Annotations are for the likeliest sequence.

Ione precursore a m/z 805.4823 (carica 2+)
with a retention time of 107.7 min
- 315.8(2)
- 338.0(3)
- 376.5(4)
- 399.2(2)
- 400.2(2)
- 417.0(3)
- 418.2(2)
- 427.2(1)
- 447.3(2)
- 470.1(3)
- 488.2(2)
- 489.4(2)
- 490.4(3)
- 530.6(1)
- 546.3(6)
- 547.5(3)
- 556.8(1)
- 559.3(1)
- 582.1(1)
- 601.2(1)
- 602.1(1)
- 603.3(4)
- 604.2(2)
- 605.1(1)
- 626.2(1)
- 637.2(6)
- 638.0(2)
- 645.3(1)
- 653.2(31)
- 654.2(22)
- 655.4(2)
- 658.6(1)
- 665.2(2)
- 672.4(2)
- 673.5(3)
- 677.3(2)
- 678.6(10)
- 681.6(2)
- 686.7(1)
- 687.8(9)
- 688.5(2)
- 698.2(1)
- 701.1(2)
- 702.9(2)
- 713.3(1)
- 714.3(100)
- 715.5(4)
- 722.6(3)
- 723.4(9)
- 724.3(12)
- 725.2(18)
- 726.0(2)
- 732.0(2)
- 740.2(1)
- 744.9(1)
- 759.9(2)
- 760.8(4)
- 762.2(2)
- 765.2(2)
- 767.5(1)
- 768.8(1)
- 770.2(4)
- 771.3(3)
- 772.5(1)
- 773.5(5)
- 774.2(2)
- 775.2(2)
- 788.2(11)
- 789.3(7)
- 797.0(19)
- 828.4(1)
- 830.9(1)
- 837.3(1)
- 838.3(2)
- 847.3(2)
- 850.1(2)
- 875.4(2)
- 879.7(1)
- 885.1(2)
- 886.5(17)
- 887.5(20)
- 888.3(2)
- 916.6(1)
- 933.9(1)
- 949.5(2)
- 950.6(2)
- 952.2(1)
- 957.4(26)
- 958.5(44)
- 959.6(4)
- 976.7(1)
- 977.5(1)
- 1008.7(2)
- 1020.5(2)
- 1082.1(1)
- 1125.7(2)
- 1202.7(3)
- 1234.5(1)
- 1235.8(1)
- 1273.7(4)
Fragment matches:
338.0	y3
653.2	y6
724.3	y7
490.4	b2
603.3	b3
773.5	b5
886.5	b6
957.4	b7
604.2	b3+i
Likeliest peptide: [TMT6plex]-FLLGLLAPFATAF, 0.99
Modified residues: a TMT 6/10/11-plex tag on the N-terminus
Elemental formula: C79[13C]4H125N14[15N]O17
Monoisotopic mass: 1608.9482 Da
Cleavages seen: 6 of 12
Species: Homo sapiens
Cleavage: one end was not made by the enzyme
Residues the ladder does not order: F1-L2, G4-L5, P8-A10, T11-F13

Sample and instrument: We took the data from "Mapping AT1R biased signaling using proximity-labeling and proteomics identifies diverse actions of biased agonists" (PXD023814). The sample was sourced from Homo sapiens. Experimental condition: material: cells (streptavidin-enriched proximity-labeled proteins); genotype: doxycycline-inducible AT1R-APEX overexpression; extract: biotin-streptavidin enrichment; method: TMT multiplexed labeling, Orbitrap. Proteolysis: trypsin. Fragmentation: CID. The fragment scans are low resolution (about ±0.5 m/z).